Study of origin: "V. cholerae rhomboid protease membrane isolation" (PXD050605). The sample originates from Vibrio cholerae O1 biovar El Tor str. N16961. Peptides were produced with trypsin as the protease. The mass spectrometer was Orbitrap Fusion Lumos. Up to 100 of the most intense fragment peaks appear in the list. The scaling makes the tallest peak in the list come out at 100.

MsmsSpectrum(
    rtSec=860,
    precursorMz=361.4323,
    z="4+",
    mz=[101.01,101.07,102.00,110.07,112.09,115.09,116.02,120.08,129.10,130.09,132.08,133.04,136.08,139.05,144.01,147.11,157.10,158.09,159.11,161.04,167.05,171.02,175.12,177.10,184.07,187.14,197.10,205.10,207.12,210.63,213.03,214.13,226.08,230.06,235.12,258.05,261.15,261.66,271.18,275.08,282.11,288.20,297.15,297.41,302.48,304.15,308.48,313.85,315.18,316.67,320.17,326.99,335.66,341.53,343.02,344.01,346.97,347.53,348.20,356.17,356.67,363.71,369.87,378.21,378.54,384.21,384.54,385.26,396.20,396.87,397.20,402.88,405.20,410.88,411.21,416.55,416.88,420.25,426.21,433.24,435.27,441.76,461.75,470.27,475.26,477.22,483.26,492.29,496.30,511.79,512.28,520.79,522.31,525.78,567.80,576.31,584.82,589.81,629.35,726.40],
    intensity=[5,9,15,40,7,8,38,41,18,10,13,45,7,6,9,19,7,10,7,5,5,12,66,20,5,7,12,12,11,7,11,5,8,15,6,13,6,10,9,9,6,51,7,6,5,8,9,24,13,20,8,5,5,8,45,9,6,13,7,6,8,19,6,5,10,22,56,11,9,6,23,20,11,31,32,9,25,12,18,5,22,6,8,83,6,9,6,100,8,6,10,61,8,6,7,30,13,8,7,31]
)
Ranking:
  C[Carbamidomethyl]NQTGRPHGFLR | very high
Modifications: carbamidomethylation on C1
Calculated monoisotopic mass: 1441.6997 Da
Backbone bonds with an ion: 10 of 11
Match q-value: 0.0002
Protein match: Small ribosomal subunit protein uS14 (rpsN, Q9KNZ7)
Location: 64-75
Protein's organism: Vibrio cholerae
Precursor neutral mass: 1441.700 Da
Residues whose order the peaks leave open: C1-N2
Labelled peaks:
  492.29 y4
  470.27 y8++
  175.12 y1
  520.79 y9++
  288.20 y2
  133.04 a1
  120.08 immonium F
  110.07 immonium H
  726.40 y6
  576.31 y10-NH3++
  313.85 y8+++
  435.27 y3
  363.71 y6++
  347.53 y9+++
  315.18 y5++
  584.82 y10++
  258.05 b2-NH3
  207.12 int PH-CO
  158.09 y1-NH3
  275.08 b2
  271.18 y2-NH3
  101.07 immonium Q
  461.75 y8-NH3++
  629.35 y5
  112.09 immonium R-NH3
  441.76 y7++
  511.79 y9-H2O++
  235.12 int PH
  475.26 y4-NH3
  433.24 y7-NH3++
  214.13 int GR